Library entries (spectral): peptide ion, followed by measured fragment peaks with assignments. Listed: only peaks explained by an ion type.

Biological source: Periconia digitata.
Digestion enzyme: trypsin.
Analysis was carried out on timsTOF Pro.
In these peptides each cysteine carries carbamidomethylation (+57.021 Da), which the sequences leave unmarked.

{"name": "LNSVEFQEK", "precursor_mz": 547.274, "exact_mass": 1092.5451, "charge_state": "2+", "mz": [228.130, 297.150, 396.218, 404.212, 463.217, 538.272, 551.277, 662.313, 680.320, 779.387, 849.383, 866.421, 929.427, 962.461, 963.442, 980.464], "rel_int": [44, 24, 18, 22, 36, 23, 144, 124, 539, 303, 86, 999, 21, 70, 94, 382], "annotation": ["b2", "b3-H2O", "b4-H2O", "y3", "int SVEF", "precursor-H2O++", "y4", "y5-H2O", "y5", "y6", "y7-NH3", "y7", "b8-H2O", "y8-H2O", "y8-NH3", "y8"]}
Estimated confidence: 99%

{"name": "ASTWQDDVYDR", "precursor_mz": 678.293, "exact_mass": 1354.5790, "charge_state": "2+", "mz": [242.109, 288.134, 428.188, 430.168, 453.205, 548.738, 552.274, 667.298, 689.286, 782.328, 893.361, 910.379, 1079.436, 1096.464, 1179.494, 1197.513, 1266.534, 1355.585], "rel_int": [22, 20, 30, 21, 113, 58, 41, 91, 15, 678, 71, 999, 118, 276, 403, 216, 41, 266], "annotation": ["b3-H2O", "int TW", "b4-H2O", "int WQD", "y3", "y8++", "y4", "y5", "b6", "y6", "y7-NH3", "y7", "y8-NH3", "y8", "y9-H2O", "y9", "y10-H2O", "precursor"]}
Estimated confidence: 99%